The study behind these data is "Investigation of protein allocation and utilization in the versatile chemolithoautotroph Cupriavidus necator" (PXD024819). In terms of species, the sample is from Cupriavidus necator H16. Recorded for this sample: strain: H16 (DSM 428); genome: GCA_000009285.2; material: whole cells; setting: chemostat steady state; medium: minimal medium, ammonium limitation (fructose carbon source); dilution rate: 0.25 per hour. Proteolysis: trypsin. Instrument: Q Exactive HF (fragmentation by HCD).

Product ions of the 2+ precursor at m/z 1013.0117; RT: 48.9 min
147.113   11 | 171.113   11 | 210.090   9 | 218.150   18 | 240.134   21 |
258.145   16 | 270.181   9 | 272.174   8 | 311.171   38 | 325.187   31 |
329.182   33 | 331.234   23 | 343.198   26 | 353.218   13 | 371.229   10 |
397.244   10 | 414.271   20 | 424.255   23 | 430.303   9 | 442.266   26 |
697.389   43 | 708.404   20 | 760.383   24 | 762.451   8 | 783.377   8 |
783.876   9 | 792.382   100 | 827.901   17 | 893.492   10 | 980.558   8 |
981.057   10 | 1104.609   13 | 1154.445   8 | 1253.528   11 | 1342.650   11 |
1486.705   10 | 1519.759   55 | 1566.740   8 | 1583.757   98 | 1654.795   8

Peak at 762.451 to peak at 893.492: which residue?
Difference 131.041, in line with methionine (M) (residue mass 131.040).

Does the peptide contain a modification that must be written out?
Yes, it carries oxidation on M12.

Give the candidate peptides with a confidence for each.
IGVTAPGSSTNM[Oxidation]MANFVLAK (0.95) / IGVTAPGSSTNMM[Oxidation]ANFVLAK (0.05)
Localization is not certain.

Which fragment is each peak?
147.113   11 y1 | 171.113   11 b2 | 210.090   9 unknown | 218.150   18 y2 | 240.134   21 internal GVT-H2O |
258.145   16 internal GVT | 270.181   9 b3 | 272.174   8 unknown | 311.171   38 unknown | 325.187   31 unknown |
329.182   33 internal GVTA | 331.234   23 y3 | 343.198   26 unknown | 353.218   13 b4-H2O | 371.229   10 b4 |
397.244   10 unknown | 414.271   20 a5 | 424.255   23 b5-H2O | 430.303   9 y4 | 442.266   26 b5 |
697.389   43 unknown | 708.404   20 unknown | 760.383   24 y15-CH4SO^2 | 762.451   8 y7 | 783.377   8 y15-H2O^2 |
783.876   9 y15-NH3^2 | 792.382   100 y15^2 | 827.901   17 y16^2 | 893.492   10 y8 | 980.558   8 unknown |
981.057   10 unknown | 1104.609   13 unknown | 1154.445   8 unknown | 1253.528   11 unknown | 1342.650   11 y12 |
1486.705   10 y14 | 1519.759   55 y15-CH4SO | 1566.740   8 y15-NH3 | 1583.757   98 y15 | 1654.795   8 y16

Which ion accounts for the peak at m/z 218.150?
The ion y2 gives the peak at m/z 218.150; it corresponds to the last 2 residues (AK), charge 1+.

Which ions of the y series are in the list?
y1, y2, y3, y4, y7, y8, y12, y14, y15 and y16.

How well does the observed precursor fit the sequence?
Calculation gives m/z 1013.0108, hence an error of +0.9 ppm.

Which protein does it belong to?
ABC-type transporter, periplasmic component (H16_A2383, Q0K943), residues 144 to 163.